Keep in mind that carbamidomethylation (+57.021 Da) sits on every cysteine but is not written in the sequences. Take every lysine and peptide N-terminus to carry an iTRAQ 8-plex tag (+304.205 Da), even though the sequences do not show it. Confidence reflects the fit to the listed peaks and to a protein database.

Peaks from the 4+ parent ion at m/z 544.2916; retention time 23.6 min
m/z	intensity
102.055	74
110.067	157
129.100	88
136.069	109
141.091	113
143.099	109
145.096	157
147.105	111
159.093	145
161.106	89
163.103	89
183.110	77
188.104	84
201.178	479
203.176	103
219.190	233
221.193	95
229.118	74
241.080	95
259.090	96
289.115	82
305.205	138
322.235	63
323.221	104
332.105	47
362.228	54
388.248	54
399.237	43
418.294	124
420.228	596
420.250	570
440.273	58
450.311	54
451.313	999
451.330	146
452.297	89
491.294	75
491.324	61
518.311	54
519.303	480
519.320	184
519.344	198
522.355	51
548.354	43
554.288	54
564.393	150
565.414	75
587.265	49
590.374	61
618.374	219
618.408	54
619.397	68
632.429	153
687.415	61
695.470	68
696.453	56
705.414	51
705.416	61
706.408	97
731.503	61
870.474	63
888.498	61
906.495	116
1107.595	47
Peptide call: DVVSSNLSDEEMLK
Confidence: 0.90
Calculated mass: 2173.1398 Da; Precursor error: -1.1 ppm; Bond coverage: 6 of 13; Stretches of unproven order: D1-V2, S5-N6, L7-M12
Ions assigned:
102.055	74	immonium E
110.067	157	n/a
129.100	88	n/a
136.069	109	n/a
141.091	113	n/a
143.099	109	n/a
145.096	157	n/a
147.105	111	n/a
159.093	145	n/a
161.106	89	n/a
163.103	89	n/a
183.110	77	n/a
188.104	84	n/a
201.178	479	n/a
203.176	103	n/a
219.190	233	n/a
221.193	95	n/a
229.118	74	n/a
241.080	95	n/a
259.090	96	n/a
289.115	82	internal-SSN
305.205	138	n/a
322.235	63	n/a
323.221	104	n/a
332.105	47	internal-SDE
362.228	54	n/a
388.248	54	n/a
399.237	43	n/a
418.294	124	n/a
420.228	596	n/a
420.250	570	n/a
440.273	58	n/a
450.311	54	n/a
451.313	999	y1
451.330	146	n/a
452.297	89	n/a
491.294	75	n/a
491.324	61	n/a
518.311	54	n/a
519.303	480	b2
519.320	184	n/a
519.344	198	n/a
522.355	51	n/a
548.354	43	n/a
554.288	54	n/a
564.393	150	y2
565.414	75	n/a
587.265	49	n/a
590.374	61	a3
618.374	219	b3
618.408	54	n/a
619.397	68	n/a
632.429	153	n/a
687.415	61	n/a
695.470	68	n/a
696.453	56	n/a
705.414	51	b4
705.416	61	n/a
706.408	97	n/a
731.503	61	n/a
870.474	63	n/a
888.498	61	n/a
906.495	116	b6
1107.595	47	n/a

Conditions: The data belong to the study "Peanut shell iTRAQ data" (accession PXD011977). Source organism: Arachis hypogaea. Experimental condition: run type: fraction series; material: shell; extract: high-pH reversed-phase peptide fraction; itraq channels: mixed treatment conditions. Digestion: trypsin. Instrument: TripleTOF 5600.